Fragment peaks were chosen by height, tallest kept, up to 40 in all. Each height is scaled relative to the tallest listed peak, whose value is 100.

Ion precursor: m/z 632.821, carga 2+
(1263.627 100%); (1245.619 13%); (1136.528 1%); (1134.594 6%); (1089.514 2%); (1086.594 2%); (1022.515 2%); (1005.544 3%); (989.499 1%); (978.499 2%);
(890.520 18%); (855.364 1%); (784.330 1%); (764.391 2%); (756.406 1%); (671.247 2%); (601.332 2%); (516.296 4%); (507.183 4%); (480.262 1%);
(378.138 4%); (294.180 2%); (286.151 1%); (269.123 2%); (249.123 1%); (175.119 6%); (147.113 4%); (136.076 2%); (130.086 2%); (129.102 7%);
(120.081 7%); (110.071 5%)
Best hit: KYDNLDPLMR [90%]
Molecular formula: C55H89N15O17S
Calculated mass: 1263.6282 Da
Intensity explained: 6%
Bonds covered: 3 of 9
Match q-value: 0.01
Source protein: Formimidoyltransferase-cyclodeaminase (NEMVEDRAFT_v1g162049, A7RRV9)
Position in protein: 414-423
Neutral mass: 1263.627 Da
Labelled peaks:
(1263.627 100%) "unassigned"; (1245.619 13%) "unassigned"; (1136.528 1%) "y9"; (1134.594 6%) "unassigned"; (1089.514 2%) "unassigned"; (1086.594 2%) "unassigned"; (1022.515 2%) "unassigned"; (1005.544 3%) "unassigned"; (989.499 1%) "unassigned"; (978.499 2%) "unassigned";
(890.520 18%) "unassigned"; (855.364 1%) "unassigned"; (784.330 1%) "unassigned"; (764.391 2%) "unassigned"; (756.406 1%) "unassigned"; (671.247 2%) "unassigned"; (601.332 2%) "unassigned"; (516.296 4%) "y4"; (507.183 4%) "unassigned"; (480.262 1%) "unassigned";
(378.138 4%) "unassigned"; (294.180 2%) "unassigned"; (286.151 1%) "unassigned"; (269.123 2%) "unassigned"; (249.123 1%) "unassigned"; (175.119 6%) "y1"; (147.113 4%) "unassigned"; (136.076 2%) "imm. Y"; (130.086 2%) "unassigned"; (129.102 7%) "unassigned";
(120.081 7%) "unassigned"; (110.071 5%) "unassigned"

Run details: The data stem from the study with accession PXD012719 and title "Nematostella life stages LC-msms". Biological source: Nematostella vectensis. Enzyme: trypsin. The mass spectrometer used for acquisition was Q Exactive. Processing: isotope clusters collapsed and converted to charge 1; other peaks left as measured.